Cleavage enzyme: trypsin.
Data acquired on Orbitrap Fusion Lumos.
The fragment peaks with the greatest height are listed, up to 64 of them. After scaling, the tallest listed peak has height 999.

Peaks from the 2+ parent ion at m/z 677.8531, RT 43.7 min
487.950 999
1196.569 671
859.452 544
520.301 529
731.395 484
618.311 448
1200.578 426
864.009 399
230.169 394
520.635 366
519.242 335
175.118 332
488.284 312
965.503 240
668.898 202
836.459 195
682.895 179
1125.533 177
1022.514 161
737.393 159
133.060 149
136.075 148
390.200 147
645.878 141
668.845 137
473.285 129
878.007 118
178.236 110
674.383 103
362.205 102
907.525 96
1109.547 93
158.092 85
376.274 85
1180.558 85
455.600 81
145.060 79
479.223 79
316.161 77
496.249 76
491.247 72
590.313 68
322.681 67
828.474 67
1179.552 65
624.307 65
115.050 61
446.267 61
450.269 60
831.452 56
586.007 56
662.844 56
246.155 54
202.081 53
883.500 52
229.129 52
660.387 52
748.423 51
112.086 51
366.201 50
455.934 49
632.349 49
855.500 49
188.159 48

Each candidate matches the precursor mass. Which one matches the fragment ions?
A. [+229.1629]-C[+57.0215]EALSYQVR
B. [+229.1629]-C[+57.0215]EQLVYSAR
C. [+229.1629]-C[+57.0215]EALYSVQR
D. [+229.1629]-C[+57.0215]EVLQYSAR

Candidate D: [+229.1629]-C[+57.0215]EVLQYSAR. In terms of matched b and y ions, the counts are 5 for A, 10 for B, 5 for C and 14 for D.

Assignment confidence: very strong, 99%
Peak assignments: 859.452 b5 | 731.395 b4 | 618.311 b3 | 230.169 cleaved tag | 519.242 b2 | 175.118 y1 | 965.503 y8 | 836.459 y7 | 1022.514 b6 | 737.393 y6 | 136.075 imm Y | 390.200 b1 | 668.845 parent-H2O^2 | 362.205 a1 | 1109.547 b7 | 158.092 y1-NH3 | 479.223 y4-NH3 | 316.161 y3-NH3 | 496.249 y4 | 491.247 a2 | 590.313 a3 | 624.307 y5 | 831.452 a5 | 246.155 y2 | 229.129 y2-NH3 | 112.086 imm R-NH3